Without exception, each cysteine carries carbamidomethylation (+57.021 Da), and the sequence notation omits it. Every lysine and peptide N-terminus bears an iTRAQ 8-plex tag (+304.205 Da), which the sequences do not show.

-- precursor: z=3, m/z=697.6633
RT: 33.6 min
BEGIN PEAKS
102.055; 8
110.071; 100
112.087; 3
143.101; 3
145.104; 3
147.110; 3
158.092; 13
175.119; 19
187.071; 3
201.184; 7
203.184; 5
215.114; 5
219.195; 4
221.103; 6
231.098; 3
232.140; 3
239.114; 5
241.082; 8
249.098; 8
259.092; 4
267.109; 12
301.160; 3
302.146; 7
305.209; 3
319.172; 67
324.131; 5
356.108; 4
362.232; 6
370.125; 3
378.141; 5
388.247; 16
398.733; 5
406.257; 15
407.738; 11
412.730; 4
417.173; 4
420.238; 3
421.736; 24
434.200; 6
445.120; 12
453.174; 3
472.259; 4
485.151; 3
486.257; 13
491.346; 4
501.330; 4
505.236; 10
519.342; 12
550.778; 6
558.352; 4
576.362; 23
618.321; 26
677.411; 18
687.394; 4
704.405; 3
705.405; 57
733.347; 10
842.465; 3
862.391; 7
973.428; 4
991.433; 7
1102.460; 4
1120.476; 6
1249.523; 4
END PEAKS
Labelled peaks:
175.12	y1
232.14	y2
319.17	y3
434.20	y4
505.24	y5
618.32	y6
733.35	y7
862.39	y8
991.43	y9
1120.48	y10
1249.52	y11
406.26	b1
519.34	b2
576.36	b3
705.41	b4
842.47	b5
421.74	b5++
486.26	b6++
550.78	b7++
158.09	y1-NH3
215.11	y2-NH3
301.16	y3-H2O
302.15	y3-NH3
417.17	y4-NH3
973.43	y9-H2O
1102.46	y10-H2O
501.33	b2-H2O
558.35	b3-H2O
687.39	b4-H2O
412.73	b5-H2O++
491.35	a2
677.41	a4
187.07	int GE
231.10	int EE-CO
239.11	int EH-CO
241.08	int EE-H2O
249.10	int EH-H2O
259.09	int EE
267.11	int EH
324.13	int GEH
453.17	int GEHE
102.06	immonium E
110.07	immonium H
112.09	immonium R-NH3
305.21	whole tag
Candidate sequences:
1. TLGEHEEEEDLADSGR (confident, 99%)
Modified residues: only the fixed ones | Formula: C78[13C]7H135N24[15N]O36 | Monoisotopic mass: 2089.9707 Da | Error: -1.2 ppm | Backbone bonds with an ion: 15 of 15 | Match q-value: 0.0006 | Measured neutral mass: 2089.968 Da

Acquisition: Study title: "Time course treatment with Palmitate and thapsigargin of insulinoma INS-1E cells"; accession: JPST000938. The material is from Rattus rattus. Conditions of this sample: material: INS-1E insulinoma cells; strain: INS-1E. The protease used was trypsin. The mass spectrometer used was LTQ Orbitrap Velos, with HCD as the fragmentation method.